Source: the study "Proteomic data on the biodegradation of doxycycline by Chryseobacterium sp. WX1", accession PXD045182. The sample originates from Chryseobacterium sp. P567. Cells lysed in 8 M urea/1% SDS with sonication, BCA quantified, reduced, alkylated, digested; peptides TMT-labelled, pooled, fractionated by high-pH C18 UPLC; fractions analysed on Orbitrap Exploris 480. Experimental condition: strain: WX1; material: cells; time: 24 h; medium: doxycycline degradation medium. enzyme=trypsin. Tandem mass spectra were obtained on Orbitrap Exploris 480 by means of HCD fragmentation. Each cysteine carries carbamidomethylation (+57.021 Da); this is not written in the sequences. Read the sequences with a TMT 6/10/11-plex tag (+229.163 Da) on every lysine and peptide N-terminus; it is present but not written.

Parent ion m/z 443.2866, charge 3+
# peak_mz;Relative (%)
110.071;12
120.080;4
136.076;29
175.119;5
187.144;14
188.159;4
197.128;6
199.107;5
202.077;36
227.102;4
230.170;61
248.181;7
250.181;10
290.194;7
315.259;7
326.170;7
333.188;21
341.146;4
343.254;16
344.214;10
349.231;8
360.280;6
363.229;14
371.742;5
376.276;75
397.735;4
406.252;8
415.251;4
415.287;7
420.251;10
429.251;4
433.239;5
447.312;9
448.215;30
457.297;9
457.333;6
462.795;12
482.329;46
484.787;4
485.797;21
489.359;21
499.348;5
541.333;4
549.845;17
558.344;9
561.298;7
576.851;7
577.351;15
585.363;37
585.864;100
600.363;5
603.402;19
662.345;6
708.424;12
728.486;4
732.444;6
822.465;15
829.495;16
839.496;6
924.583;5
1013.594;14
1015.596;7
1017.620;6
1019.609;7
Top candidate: LRPENIK [very strong, 99%]
PTMs: only the fixed ones | Molecular formula: C54[13C]8H108N14[15N]2O15 | Backbone bonds with an ion: 6 of 6 | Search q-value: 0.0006 | Order not fixed by the main ion series: none
Fragment assignments: 376.276 is y1 +K; 489.359 is y2 +I; 603.402 is y3 +N; 732.444 is y4 +E; 829.495 is y5 +P; 415.251 is y5^2; 343.254 is b1 +L; 250.181 is b2^2 +R; 363.229 is b4^2 +PE; 839.496 is b5 +N; 420.251 is b5^2; 484.787 is y6-NH3^2; 482.329 is b2-NH3; 290.194 is b3-NH3^2; 708.424 is b4-NH3; 822.465 is b5-NH3; 315.259 is a1; 341.146 is internal PEN; 230.170 is cleaved tag